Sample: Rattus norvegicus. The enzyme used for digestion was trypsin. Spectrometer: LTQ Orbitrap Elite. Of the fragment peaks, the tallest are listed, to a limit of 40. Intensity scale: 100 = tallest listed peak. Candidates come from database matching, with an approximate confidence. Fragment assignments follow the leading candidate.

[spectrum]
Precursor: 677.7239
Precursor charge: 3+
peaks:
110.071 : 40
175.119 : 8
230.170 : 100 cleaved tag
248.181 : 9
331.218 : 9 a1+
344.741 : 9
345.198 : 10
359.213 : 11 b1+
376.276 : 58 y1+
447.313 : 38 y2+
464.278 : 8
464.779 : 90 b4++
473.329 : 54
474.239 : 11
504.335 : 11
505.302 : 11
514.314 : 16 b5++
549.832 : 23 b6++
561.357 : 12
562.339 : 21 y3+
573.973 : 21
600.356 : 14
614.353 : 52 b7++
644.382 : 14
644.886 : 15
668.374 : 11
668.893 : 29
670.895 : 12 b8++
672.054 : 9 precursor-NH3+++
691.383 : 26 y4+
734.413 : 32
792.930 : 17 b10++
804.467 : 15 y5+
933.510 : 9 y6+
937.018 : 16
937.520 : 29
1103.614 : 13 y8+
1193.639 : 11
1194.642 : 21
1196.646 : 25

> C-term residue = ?
K, lysine.

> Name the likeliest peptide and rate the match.
[TMT6plex]-EK[TMT6plex]PDVAEIEDAK[TMT6plex]
Reliability: confident

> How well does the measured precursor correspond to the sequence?
The calculated m/z comes out at 677.7241, for an error of -0.3 ppm.